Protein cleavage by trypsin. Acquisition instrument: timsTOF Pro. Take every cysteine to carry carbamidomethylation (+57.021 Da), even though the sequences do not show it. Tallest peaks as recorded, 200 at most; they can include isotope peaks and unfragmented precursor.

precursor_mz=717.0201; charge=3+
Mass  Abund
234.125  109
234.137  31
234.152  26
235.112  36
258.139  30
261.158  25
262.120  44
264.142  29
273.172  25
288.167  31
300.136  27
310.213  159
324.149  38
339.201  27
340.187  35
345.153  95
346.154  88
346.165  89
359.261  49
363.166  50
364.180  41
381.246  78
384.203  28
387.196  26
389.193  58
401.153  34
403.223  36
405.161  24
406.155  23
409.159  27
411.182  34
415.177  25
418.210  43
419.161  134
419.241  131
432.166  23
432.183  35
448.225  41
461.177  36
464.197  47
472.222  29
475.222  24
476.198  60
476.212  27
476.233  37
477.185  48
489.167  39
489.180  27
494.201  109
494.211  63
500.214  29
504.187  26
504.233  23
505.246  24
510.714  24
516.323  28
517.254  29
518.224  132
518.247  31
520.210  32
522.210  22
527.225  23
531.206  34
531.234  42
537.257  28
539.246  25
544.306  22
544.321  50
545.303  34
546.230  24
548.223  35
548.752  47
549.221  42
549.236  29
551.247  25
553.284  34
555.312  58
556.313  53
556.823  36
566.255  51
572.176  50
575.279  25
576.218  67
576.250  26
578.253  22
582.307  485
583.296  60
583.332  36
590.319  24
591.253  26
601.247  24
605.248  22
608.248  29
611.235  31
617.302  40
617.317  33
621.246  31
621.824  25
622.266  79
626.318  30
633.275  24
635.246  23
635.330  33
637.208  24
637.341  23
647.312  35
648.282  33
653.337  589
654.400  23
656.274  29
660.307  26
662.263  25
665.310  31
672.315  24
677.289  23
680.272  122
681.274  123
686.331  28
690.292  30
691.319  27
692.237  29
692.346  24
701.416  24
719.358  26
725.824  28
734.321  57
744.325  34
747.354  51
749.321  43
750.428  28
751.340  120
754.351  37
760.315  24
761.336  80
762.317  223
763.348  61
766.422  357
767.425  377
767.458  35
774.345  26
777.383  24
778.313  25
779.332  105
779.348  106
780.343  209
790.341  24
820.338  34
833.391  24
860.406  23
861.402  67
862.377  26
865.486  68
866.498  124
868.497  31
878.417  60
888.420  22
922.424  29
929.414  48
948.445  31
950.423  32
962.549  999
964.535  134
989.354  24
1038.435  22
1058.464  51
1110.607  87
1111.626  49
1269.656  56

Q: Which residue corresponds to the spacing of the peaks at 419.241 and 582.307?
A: Measured gap 163.066 versus residue mass 163.063: a match to tyrosine (Y).

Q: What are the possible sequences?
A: NFSM[+15.9949]ADVVCFPVIAYFPR
Estimated probability: 90%

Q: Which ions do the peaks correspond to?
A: 419.24 -> y(3) +FPR, 582.31 -> y(4) +Y, 653.34 -> y(5) +A, 766.42 -> y(6) +I, 865.49 -> y(7) +V, 962.55 -> y(8) +P, 555.31 -> y(9)^2 +F, 1269.66 -> y(10) +C, 635.33 -> y(10)^2, 262.12 -> b(2) +NF, 549.22 -> b(5)-18, 862.38 -> b(8)-18, 234.13 -> a(2), 310.21 -> internal PVI, 405.16 -> internal CFP

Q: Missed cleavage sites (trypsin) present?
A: No, none.

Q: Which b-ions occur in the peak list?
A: b2.

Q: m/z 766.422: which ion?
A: Assignment for m/z 766.422: y(6), i.e. the last 6 residues (IAYFPR), charge 1+.

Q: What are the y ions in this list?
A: y3, y4, y5, y6, y7, y8, y9 and y10.